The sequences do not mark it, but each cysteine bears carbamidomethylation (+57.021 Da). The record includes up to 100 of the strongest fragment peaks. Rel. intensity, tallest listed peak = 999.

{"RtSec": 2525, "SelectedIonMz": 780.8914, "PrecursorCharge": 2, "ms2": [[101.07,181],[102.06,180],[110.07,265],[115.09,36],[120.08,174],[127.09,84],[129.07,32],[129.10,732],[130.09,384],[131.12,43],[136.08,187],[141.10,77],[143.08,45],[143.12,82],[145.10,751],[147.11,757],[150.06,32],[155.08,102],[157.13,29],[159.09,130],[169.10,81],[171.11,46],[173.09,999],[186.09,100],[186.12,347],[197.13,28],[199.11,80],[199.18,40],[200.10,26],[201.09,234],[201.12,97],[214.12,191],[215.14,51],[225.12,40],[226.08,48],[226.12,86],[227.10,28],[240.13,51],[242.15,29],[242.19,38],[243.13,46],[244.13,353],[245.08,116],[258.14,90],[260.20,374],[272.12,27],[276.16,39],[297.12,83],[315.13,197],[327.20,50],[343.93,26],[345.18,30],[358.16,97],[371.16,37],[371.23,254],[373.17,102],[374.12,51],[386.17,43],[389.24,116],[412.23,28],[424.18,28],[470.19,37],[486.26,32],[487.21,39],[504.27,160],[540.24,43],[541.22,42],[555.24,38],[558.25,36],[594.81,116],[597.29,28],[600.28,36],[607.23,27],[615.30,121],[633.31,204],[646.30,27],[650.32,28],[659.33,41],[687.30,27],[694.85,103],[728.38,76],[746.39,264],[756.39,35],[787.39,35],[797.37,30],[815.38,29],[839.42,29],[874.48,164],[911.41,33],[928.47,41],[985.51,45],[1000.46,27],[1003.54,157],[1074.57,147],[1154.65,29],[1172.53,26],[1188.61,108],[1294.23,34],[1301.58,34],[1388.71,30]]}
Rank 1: TAAENAEKIEDELK
Posterior probability: 0.99
PTMs: none
Molecular formula: C65H109N17O27
Theoretical neutral mass: 1559.7679 Da
Precursor mass error: +0.2 ppm
Cleavages seen: 12 of 13
From protein: Leucine-rich repeat flightless-interacting protein 2 (Lrrfip2, Q91WK0)
Residues: 357-370
Protein's organism: Mus musculus
Precursor neutral mass: 1559.768 Da
Residues the ladder does not order: T1-A2
Peak annotations: 102.06 (imm. E) | 115.09 (internal-AA-CO) | 129.10 (y1-H2O) | 130.09 (y1-NH3) | 143.08 (internal-AA) | 145.10 (a2) | 147.11 (y1) | 155.08 (b2-H2O) | 173.09 (b2) | 186.09 (internal-NA) | 201.09 (internal-AE) | 215.14 (internal-IE-CO) | 225.12 (internal-IE-H2O) | 226.12 (b3-H2O) | 240.13 (internal-EK-H2O) | 242.19 (y2-H2O) | 243.13 (internal-IE) | 244.13 (b3) | 245.08 (internal-ED) | 258.14 (internal-EK) | 260.20 (y2) | 272.12 (internal-AAE) | 297.12 (internal-AEN-H2O) | 315.13 (internal-AEN) | 345.18 (a4) | 358.16 (internal-IED) | 371.23 (y3-H2O) | 373.17 (b4) | 374.12 (internal-EDE) | 386.17 (internal-AAEN) | 389.24 (y3) | 470.19 (b5-NH3) | 486.26 (y4-H2O) | 487.21 (b5) | 504.27 (y4) | 540.24 (b6-H2O) | 541.22 (b6-NH3) | 558.25 (b6) | 594.81 (y10 2+) | 615.30 (y5-H2O) | 633.31 (y5) | 659.33 (y11 2+) | 687.30 (b7) | 694.85 (y12 2+) | 728.38 (y6-H2O) | 746.39 (y6) | 815.38 (b8) | 874.48 (y7) | 928.47 (b9) | 985.51 (y8-H2O) | 1003.54 (y8) | 1074.57 (y9) | 1172.53 (b11) | 1188.61 (y10) | 1301.58 (b12)

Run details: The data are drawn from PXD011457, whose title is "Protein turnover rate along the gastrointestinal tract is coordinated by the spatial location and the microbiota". Source organism: Mus musculus. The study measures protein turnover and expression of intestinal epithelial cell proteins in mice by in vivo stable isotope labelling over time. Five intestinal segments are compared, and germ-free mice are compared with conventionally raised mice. Conditions of this sample: fraction: SAX fraction pH 3. The peptides come from proteins digested with trypsin. Precursors were fragmented using HCD.